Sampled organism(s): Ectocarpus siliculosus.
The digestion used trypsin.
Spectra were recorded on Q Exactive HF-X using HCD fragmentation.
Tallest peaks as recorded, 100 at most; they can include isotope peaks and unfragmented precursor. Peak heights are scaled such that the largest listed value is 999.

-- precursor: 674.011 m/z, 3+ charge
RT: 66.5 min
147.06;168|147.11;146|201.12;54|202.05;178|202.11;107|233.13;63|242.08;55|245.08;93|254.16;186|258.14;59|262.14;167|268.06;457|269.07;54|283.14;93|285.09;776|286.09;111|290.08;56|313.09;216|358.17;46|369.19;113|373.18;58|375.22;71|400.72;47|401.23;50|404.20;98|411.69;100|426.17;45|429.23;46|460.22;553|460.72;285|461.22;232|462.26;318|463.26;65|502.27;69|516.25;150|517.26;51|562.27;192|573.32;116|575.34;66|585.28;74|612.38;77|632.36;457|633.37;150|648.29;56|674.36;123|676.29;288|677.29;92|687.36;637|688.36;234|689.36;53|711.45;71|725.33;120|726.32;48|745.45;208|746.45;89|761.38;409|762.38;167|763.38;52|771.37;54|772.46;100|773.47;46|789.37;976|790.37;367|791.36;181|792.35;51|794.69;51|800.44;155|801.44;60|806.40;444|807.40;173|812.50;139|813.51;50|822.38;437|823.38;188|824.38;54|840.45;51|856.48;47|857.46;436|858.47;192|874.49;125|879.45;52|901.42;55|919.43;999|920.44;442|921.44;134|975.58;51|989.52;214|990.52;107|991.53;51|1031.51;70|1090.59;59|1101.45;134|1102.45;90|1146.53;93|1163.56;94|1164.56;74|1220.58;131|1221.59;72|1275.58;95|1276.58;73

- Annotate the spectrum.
  147.11,y1 +K
262.14,y2 +D
375.22,y3 +L
462.26,y4 +S
575.34,y5 +I
632.36,y6 +G
745.45,y7 +L
874.49,y8 +E
989.52,y9 +D
1163.56,y10 +C[Propionamide]
1220.58,y11 +G
254.16,b2 +RP
401.23,b3 +F
502.27,b4 +T
573.32,b5 +A
687.36,b6 +N
800.44,b7 +L
400.72,b7²⁺
857.46,b8 +G
429.23,b8²⁺
1031.51,b9 +C[Propionamide]
516.25,b9²⁺
1146.53,b10 +D
1275.58,b11 +E
856.48,y8-H2O
258.14,internal GIS
463.26,y4+i
633.37,y6+i
688.36,b6+i
689.36,b6+2i
746.45,y7+i
801.44,b7+i
858.47,b8+i
990.52,y9+i
991.53,y9+2i
1164.56,y10+i
1221.59,y11+i
1276.58,b11+i

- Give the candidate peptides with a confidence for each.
  RPFTANLGC[Propionamide]DELGISLDK
Confidence in the match: 0.90

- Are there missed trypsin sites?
  No site was missed.

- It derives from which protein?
  Dihydrolipoyl dehydrogenase (GCSL, D8LBF4), residues 310 to 327.

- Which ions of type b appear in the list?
  b2, b3, b4, b5, b6, b7, b8, b9, b10 and b11.

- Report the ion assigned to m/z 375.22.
  Assignment for m/z 375.22: y3, i.e. the last 3 residues (LDK), charge 1+.